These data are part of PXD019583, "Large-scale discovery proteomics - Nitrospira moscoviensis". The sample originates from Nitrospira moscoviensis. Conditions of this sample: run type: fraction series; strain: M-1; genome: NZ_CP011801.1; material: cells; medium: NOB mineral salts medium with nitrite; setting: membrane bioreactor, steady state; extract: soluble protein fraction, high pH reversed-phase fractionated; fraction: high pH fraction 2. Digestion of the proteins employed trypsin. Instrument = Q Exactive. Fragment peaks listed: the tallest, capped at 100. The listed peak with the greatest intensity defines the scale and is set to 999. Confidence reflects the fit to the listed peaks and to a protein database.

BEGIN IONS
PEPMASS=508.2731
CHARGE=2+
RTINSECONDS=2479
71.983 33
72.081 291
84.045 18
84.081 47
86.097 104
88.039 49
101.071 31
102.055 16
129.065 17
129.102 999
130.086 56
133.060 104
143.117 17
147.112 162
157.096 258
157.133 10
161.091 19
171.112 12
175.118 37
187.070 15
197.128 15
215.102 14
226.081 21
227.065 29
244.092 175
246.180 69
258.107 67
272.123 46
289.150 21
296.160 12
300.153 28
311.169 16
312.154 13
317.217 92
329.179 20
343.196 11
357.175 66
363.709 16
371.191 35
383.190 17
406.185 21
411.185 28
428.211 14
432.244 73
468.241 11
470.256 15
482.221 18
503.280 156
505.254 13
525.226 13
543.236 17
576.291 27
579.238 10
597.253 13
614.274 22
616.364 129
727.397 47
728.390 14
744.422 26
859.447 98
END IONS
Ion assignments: 129.102 a2; 72.081 imm(V); 157.096 b2; 244.092 internal N[+0.9840]Q; 147.112 y1; 503.280 y5; 616.364 y6; 86.097 imm(L/I); 859.447 y8; 317.217 y3; 432.244 y4; 246.180 y2; 258.107 internal ADA; 357.175 internal N[+0.9840]QL; 130.086 y1-NH3; 88.039 imm(D); 84.081 imm(K-NH3); 727.397 y7-NH3; 272.123 b3; 371.191 internal LADA; 101.071 imm(Q); 300.153 internal LAD; 744.422 y7; 84.045 imm(Q-NH3); 143.117 internal AV-CO; 363.709 y7-H2O²⁺; 187.070 internal AD; 215.102 internal VN[+0.9840]; 428.211 internal N[+0.9840]QLA; 171.112 internal AV
First choice: GVN[+0.9840]QLADAVK
Assignment confidence: 99%
Chemical formula: C43H74N12O16 | Precursor mass error: -2.9 ppm | Matched intensity: 84% | Bond coverage: 8 of 9 | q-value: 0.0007 | From protein: Chaperonin GroEL (groEL, A0A0K2G9S5) | Precursor neutral mass: 1014.532 Da